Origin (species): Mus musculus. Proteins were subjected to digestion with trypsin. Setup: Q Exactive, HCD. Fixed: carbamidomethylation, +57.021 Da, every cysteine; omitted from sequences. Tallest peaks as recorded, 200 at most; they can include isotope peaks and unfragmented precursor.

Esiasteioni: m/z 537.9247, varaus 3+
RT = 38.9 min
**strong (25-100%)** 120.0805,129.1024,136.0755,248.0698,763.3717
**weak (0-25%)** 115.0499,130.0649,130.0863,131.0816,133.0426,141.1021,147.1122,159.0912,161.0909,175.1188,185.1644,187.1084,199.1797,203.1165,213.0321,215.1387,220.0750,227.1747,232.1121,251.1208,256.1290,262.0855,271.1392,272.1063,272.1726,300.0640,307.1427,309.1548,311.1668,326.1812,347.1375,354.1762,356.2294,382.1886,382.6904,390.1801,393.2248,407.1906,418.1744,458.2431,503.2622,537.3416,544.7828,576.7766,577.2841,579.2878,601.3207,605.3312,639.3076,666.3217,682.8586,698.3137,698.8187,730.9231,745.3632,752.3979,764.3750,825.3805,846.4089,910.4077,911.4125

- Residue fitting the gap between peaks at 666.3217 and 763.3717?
  The gap is 97.0500, which matches proline (P), residue mass 97.0528.

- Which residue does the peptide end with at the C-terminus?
  Residue: arginine (R).

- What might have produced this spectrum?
  * SCVIK(gg)M(ox)PSGEFAR | high

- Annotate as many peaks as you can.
  y7 at 763.37 | b2 at 248.07 | imm(F) at 120.08 | y5 at 579.29 | y7 isotope at 764.38 | y8 at 910.41 | y1 at 175.12 | K(gg)M(ox) internal at 390.18 | y6 at 666.32 | b3 at 347.14 | y8-CH4SO at 846.41 | y9^2 at 576.78 | a2 at 220.08 | y7-H2O at 745.36 | imm(C(cam)) at 133.04 | y8 isotope at 911.41 | IK(gg)M(ox) internal at 503.26 | y7^2 at 382.19 | y7^2 isotope at 382.69 | y11^2 at 682.86 | y3 at 393.22 | IK(gg) internal at 356.23

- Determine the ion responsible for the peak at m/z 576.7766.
  The ion observed at m/z 576.7766 is y9^2. It represents the last 9 residues (KMPSGEFAR), charge 2+.